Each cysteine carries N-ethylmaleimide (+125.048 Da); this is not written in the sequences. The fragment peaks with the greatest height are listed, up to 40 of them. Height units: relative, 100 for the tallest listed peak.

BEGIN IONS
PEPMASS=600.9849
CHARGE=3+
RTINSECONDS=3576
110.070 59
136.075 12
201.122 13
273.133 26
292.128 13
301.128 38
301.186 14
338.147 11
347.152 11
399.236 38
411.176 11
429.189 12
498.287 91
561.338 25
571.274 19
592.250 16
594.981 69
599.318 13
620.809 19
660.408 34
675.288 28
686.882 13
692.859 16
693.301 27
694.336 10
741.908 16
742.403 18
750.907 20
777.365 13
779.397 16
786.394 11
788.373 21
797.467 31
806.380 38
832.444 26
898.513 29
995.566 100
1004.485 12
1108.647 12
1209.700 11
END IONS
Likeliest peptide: HYQYTLPTHVFLGPK
Confidence in the match: 0.99
Mods: none; Elemental formula: C87H125N21O21; Monoisotopic mass: 1799.9359 Da; Error: -1.7 ppm; Share of listed intensity explained: 93%; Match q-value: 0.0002; Neutral mass: 1799.933 Da
Fragment matches:
  110.070 imm H
  136.075 imm Y
  273.133 a2
  292.128 int. YQ
  301.128 b2
  301.186 y3
  338.147 b5-H2O^2
  347.152 b5^2
  399.236 y7^2
  411.176 b3-H2O
  429.189 b3
  498.287 y9^2
  561.338 y5
  571.274 b9^2
  592.250 b4
  594.981 p-H2O^3
  620.809 b10^2
  660.408 y6
  675.288 b5-H2O
  686.882 y12^2
  693.301 b5
  694.336 b11^2
  741.908 y13-H2O^2
  742.403 y13-NH3^2
  750.907 y13^2
  779.397 b13^2
  788.373 b6-H2O
  797.467 y7
  806.380 b6
  832.444 y14^2
  898.513 y8
  995.566 y9
  1004.485 b8
  1108.647 y10
  1209.700 y11

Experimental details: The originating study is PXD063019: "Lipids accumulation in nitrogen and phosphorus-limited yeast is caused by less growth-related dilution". Species listed for the study: Yarrowia lipolytica and Rhodotorula toruloides. Recorded for this sample: strain: IFO0880; material: cells; method: label-free data-dependent acquisition, Orbitrap Fusion Lumos. The protease used was trypsin. Dissociation method: HCD.